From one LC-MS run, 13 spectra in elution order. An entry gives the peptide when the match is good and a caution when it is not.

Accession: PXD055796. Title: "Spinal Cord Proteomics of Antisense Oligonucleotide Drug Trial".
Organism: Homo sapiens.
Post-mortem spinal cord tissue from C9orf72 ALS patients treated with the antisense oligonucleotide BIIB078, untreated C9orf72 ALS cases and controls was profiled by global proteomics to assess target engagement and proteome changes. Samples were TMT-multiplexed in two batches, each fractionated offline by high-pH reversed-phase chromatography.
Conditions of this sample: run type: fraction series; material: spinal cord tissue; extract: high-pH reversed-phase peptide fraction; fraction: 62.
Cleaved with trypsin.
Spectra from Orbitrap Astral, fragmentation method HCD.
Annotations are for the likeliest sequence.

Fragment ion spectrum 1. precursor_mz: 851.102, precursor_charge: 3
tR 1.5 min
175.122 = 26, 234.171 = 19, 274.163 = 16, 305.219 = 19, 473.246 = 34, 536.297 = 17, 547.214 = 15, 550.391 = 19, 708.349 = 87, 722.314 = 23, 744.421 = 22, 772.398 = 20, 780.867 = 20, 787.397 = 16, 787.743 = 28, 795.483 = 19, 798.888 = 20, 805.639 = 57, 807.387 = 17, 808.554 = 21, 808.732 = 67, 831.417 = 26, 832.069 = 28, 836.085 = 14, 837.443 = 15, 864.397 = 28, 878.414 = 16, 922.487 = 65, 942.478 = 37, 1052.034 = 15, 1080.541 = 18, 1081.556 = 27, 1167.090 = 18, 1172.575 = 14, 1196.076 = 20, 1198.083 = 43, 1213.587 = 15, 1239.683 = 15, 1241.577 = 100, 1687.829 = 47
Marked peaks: 175.122 [y1] | 473.246 [y4] | 942.478 [y10] | 1241.577 [y13] | 837.443 [y14++] | 922.487 [y16++] | 1052.034 [y19++] | 536.297 [b3] | 708.349 [b5] | 878.414 [b7]
Best candidate: [TMTpro]-GSSGDP[Oxidation]GK[TMTpro]P[Oxidation]GEAGNAGVP[Oxidation]GQR - 40%

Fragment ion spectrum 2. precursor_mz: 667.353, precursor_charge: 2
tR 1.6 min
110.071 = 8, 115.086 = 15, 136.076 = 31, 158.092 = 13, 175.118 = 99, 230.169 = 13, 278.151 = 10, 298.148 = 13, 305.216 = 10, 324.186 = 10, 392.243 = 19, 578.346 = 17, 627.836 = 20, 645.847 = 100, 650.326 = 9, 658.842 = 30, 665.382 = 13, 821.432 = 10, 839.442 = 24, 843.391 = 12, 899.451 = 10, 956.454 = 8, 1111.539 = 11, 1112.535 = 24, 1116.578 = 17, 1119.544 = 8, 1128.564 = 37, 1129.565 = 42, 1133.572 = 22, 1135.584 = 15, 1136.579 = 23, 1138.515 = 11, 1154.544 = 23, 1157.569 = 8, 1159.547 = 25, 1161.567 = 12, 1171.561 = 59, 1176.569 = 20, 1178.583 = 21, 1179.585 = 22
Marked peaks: 175.118 [y1] | 843.391 [y7] | 392.243 [b1] | 578.346 [b3] | 665.382 [b4] | 839.442 [b6] | 158.092 [y1-NH3] | 821.432 [b6-H2O] | 658.842 [parent-NH3++] | 136.076 [Y immonium] | 305.216 [intact tag]
Best candidate: [TMTpro]-SVSSSSYR[Deamidated]R - 90%

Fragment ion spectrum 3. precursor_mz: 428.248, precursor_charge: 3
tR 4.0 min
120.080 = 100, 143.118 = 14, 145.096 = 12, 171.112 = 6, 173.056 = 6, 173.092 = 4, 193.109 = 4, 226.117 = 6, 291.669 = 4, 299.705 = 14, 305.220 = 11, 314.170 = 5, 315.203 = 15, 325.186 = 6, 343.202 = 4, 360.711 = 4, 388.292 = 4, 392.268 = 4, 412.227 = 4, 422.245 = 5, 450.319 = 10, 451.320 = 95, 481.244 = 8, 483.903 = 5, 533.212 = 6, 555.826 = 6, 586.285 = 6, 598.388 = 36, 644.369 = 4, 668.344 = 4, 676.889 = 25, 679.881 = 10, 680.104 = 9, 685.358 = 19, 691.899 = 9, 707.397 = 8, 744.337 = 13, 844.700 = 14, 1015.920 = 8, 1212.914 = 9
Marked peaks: 451.320 [y1] | 598.388 [y2] | 555.826 [y8++] | 173.092 [b2] | 343.202 [b4] | 685.358 [b8] | 226.117 [b3-H2O] | 325.186 [b4-H2O] | 145.096 [a2] | 315.203 [a4] | 422.245 [parent-H2O+++] | 143.118 [AV-CO internal] | 171.112 [AV internal] | 173.056 [DG internal] | 314.170 [VVD internal] | 120.080 [F immonium]
Best candidate: ATAVVDGAFK[TMTpro] - 60%

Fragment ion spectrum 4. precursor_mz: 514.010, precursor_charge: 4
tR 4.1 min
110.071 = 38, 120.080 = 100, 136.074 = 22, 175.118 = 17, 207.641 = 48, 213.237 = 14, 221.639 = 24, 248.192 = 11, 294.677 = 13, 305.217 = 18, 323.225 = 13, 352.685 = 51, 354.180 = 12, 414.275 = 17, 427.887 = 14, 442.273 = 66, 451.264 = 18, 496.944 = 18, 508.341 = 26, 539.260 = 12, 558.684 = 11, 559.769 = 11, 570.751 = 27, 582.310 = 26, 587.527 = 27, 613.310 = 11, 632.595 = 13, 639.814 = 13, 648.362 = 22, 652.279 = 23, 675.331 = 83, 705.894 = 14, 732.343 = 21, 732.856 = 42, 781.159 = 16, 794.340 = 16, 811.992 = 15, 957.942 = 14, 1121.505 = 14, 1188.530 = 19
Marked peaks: 508.341 [y2] | 639.814 [y9++] | 675.331 [y10++] | 732.856 [y11++] | 442.273 [b1] | 221.639 [b1++] | 352.685 [b3++] | 570.751 [b8++] | 652.279 [b9++] | 414.275 [a1] | 110.071 [H immonium] | 120.080 [F immonium] | 136.074 [Y immonium]
Best candidate: [TMTpro]-HFDADGNGYIEGK[TMTpro] plus a sodium ion in place of a proton (+21.982 Da), site not determined - 90%

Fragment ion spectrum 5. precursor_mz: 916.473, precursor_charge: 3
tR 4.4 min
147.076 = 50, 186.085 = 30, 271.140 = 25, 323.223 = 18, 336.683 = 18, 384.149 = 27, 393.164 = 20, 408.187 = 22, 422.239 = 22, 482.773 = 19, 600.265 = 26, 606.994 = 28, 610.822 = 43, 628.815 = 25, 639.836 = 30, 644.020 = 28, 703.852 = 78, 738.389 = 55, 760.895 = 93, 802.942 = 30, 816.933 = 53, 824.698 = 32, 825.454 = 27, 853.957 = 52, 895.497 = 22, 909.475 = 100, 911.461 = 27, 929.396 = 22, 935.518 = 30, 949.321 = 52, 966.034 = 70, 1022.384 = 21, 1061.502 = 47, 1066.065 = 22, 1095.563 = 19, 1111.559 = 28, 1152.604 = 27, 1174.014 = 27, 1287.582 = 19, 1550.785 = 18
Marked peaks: 147.076 [y1] | 610.822 [b7++] | 703.852 [b9++] | 816.933 [b11++] | 909.475 [b13++] | 271.140 [AAQ internal]
Best candidate: [TMTpro]-RHHQEEVGELLGQIQGSGAAQAQ - 90%

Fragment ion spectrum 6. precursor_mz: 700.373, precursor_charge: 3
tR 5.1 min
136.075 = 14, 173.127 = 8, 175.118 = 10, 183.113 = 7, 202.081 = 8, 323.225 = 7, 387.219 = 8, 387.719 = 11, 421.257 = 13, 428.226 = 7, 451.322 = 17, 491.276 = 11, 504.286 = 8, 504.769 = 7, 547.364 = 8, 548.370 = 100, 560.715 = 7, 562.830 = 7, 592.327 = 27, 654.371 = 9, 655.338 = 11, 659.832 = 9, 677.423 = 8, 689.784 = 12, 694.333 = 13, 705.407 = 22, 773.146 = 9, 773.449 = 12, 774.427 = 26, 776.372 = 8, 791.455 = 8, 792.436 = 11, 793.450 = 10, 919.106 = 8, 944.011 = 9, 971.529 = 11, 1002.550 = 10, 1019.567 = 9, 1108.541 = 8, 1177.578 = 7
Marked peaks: 451.322 [y1] | 548.370 [y2] | 677.423 [y3] | 491.276 [b2] | 592.327 [b3] | 705.407 [b4] | 792.436 [b5] | 1019.567 [b7] | 1177.578 [y8-NH3] | 774.427 [b5-H2O] | 1002.550 [b7-NH3] | 202.081 [NS internal]
Best candidate: [TMTpro]-N[Deamidated]ATLSLNSNDSEPK[TMTpro] - 98%

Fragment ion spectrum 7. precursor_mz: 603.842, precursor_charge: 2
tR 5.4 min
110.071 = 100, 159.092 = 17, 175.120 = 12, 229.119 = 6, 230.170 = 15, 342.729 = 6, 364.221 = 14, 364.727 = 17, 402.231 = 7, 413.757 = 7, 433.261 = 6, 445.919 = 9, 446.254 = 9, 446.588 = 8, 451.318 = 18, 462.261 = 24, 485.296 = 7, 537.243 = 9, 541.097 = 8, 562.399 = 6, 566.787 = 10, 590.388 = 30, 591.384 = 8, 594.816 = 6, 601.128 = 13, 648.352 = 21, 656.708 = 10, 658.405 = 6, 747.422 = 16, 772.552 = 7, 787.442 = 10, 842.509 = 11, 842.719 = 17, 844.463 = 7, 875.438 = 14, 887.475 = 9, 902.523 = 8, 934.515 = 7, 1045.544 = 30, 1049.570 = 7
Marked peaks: 175.120 [y1] | 658.405 [y5] | 787.442 [y6] | 648.352 [b3] | 747.422 [b4] | 159.092 [W immonium]
Best candidate: [TMTpro]-DEVVWVR - 85%

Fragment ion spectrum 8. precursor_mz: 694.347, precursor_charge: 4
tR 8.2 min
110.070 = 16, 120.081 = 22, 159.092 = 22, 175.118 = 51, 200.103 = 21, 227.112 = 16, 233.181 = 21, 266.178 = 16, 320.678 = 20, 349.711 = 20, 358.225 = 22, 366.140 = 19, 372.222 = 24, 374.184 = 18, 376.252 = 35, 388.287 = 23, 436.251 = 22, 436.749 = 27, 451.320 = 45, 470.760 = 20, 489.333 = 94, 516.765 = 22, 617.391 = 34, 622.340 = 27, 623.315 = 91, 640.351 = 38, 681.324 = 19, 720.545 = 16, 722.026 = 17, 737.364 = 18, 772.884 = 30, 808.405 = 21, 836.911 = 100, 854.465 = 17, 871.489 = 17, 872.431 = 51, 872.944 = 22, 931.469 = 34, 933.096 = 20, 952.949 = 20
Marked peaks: 175.118 [y1] | 640.351 [y5] | 320.678 [y5++] | 623.315 [y10++] | 737.364 [y12++] | 772.884 [y13++] | 808.405 [y14++] | 836.911 [y15++] | 872.431 [y16++] | 376.252 [b1] | 489.333 [b2] | 617.391 [b3] | 871.489 [b6] | 622.340 [y5-H2O] | 854.465 [b6-NH3] | 200.103 [AGA internal] | 120.081 [F immonium]
Best candidate: [TMTpro]-ALQS[Dehydrated]GQC[Carbamidomethyl]AGAALDVFTEEPPRDR - 85%

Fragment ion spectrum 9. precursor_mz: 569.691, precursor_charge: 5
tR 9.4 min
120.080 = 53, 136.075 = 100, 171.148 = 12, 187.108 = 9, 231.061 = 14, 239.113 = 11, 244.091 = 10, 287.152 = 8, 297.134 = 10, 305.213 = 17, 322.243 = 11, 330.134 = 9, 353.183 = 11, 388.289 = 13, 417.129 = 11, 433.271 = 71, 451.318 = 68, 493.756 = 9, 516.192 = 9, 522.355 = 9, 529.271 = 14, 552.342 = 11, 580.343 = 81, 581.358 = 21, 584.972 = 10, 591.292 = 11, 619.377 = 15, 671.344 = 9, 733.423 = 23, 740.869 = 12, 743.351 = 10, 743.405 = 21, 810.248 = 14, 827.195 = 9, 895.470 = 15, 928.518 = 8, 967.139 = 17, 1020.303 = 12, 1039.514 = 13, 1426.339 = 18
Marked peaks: 451.318 [y1] | 522.355 [y2] | 619.377 [y3] | 733.423 [y4] | 433.271 [b1] | 580.343 [b2] | 743.405 [b3] | 1039.514 [b6-H2O] | 552.342 [a2] | 231.061 [DD internal] | 244.091 [DQ internal] | 120.080 [F immonium] | 136.075 [Y immonium] | 305.213 [intact tag]
Best candidate: [TMTpro]-QFYDQALQQAVVDDDANN[Ammonia-loss]AK[TMTpro] - 30%

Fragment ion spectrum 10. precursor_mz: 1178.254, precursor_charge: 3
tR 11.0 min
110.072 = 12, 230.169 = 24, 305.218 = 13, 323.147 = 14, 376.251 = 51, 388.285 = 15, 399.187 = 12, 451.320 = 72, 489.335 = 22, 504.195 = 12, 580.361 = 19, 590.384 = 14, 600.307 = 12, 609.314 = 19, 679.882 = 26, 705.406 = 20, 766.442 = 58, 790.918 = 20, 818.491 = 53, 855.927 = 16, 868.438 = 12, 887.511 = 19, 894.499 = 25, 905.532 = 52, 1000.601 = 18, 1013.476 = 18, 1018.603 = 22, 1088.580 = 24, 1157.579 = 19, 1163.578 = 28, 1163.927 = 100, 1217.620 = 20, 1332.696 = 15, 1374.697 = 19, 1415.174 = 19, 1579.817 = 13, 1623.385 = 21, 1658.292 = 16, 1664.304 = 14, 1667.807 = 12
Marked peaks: 451.320 [y1] | 580.361 [y2] | 766.442 [y3] | 894.499 [y4] | 1088.580 [y6] | 1217.620 [y7] | 609.314 [y7++] | 376.251 [b1] | 489.335 [b2] | 590.384 [b3] | 705.406 [b4] | 818.491 [b5] | 905.532 [b6] | 1018.603 [b7] | 600.307 [y7-H2O++] | 868.438 [y11-NH3++] | 887.511 [b6-H2O] | 1000.601 [b7-H2O] | 323.147 [GHQ internal] | 110.072 [H immonium]
Best candidate: [TMTpro]-AITDLSLQ[Deamidated]ETSADEMTFREGHQWEK[TMTpro] as its M+1 isotope - 65%; else [TMTpro]-AITDLSLQETSADEMTFREGHQWEK[TMTpro] as its M+2 isotope - 25%
The extra dalton could be deamidation or an isotope peak.

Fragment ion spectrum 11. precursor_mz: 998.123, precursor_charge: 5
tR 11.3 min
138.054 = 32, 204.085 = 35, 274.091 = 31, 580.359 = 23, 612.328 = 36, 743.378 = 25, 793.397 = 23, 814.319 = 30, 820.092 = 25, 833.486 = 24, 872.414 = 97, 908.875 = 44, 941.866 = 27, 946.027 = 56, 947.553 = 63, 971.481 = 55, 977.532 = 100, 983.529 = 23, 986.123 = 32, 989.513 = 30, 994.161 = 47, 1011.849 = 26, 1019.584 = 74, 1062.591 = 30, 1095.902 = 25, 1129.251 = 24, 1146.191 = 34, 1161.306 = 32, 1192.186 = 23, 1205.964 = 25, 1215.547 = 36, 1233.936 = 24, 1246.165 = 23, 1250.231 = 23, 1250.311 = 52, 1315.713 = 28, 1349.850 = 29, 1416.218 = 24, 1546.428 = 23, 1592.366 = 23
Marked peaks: 580.359 [y2] | 833.486 [y17+++] | 908.875 [y19+++] | 612.328 [b3] | 743.378 [b4] | 872.414 [b5] | 971.481 [b6] | 1215.547 [b8] | 1095.902 [b24+++]
Best candidate: [TMTpro]-GSYMEVEDN[Deamidated]RSQVETDDLILK[TMTpro]PGVVHVIDVDRGEEK[TMTpro] as its M+2 isotope - 50%; else [TMTpro]-GSYMEVEDNRSQ[Deamidated]VETDDLILK[TMTpro]PGVVHVIDVDRGEEK[TMTpro] as its M+2 isotope - 30%; else [TMTpro]-GSYMEVEDNRSQVETDDLILK[TMTpro]PGVVHVIDVDRGEEK[TMTpro] as its M+3 isotope - 10%
The extra dalton could be deamidation or an isotope peak.

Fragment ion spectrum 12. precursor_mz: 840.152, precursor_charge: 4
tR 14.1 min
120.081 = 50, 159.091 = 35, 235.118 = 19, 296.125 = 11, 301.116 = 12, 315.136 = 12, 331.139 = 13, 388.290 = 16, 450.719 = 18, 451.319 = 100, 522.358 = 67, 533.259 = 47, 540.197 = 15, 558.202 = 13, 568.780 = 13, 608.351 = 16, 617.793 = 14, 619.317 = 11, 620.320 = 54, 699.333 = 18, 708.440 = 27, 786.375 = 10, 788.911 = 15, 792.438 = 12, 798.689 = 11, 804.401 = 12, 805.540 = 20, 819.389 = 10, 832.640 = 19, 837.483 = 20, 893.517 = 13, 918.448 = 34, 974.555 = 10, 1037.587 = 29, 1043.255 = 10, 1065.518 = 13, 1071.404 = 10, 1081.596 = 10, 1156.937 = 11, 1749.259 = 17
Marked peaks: 451.319 [y1] | 522.358 [y2] | 708.440 [y3] | 837.483 [y4] | 1081.596 [y6] | 620.320 [b3] | 804.401 [b5] | 918.448 [b6] | 1065.518 [b7] | 558.202 [PSEED internal] | 120.081 [F immonium] | 159.091 [W immonium]
Best candidate: [TMTpro]-EADPSNFANFSAYPSEEDMIEWAK[TMTpro] as its M+1 isotope - 90%

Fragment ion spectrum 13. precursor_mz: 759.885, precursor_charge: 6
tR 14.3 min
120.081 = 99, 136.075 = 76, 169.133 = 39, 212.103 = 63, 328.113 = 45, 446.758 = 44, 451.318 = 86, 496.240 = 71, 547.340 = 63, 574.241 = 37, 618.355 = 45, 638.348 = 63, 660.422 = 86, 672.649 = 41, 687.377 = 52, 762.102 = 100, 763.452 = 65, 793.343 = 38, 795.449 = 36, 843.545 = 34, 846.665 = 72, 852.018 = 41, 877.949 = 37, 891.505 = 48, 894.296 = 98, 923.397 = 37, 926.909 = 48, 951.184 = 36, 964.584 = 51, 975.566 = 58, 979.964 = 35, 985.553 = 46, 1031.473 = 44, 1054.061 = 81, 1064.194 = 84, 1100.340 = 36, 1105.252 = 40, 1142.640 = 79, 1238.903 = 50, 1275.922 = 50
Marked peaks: 451.318 [y1] | 891.505 [y5] | 547.340 [b2] | 660.422 [b3] | 975.566 [b6] | 120.081 [F immonium]
Best candidate: [TMTpro]-IELTVDGNQVEAQSPNPASTSADTNDPVFVGGFPDDLK[TMTpro] as its M+1 isotope - 60%